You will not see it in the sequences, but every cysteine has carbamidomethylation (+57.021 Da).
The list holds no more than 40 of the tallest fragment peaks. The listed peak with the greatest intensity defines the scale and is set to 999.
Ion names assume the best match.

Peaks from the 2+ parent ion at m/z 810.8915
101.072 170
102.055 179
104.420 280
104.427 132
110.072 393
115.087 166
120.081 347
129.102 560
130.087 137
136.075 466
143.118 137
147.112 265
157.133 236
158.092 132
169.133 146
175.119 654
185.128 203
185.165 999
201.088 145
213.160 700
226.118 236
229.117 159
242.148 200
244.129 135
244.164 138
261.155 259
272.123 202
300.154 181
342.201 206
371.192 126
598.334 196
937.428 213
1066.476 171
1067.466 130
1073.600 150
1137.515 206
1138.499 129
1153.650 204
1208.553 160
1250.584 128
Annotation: 147.112 [y_1 +K] | 261.155 [y_2 +N] | 937.428 [y_8] | 1066.476 [y_9 +E] | 1137.515 [y_10 +A] | 1208.553 [y_11 +A] | 213.160 [b_2 +LV] | 342.201 [b_3 +E] | 129.102 [y_1-18] | 130.087 [y_1-17] | 244.129 [y_2-17] | 185.165 [a_2] | 272.123 [EAA internal] | 300.154 [VEA internal] | 371.192 [VEAA internal] | 102.055 [imm E]
First choice: LVEAAAESSEELMNK
Confidence: 99%
Modified residues: none
Cleavages seen: 8 of 14
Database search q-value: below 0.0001
Source protein: Elongation factor G 1 (fusA1, Q7WRC7)
Location: 222-236
Measured neutral mass: 1619.768 Da
Order not fixed by the main ion series: L1-V2, S8-M13

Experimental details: The origin of the sample is Bordetella bronchiseptica. Protein cleavage by trypsin. Mass spectrometer: Q Exactive.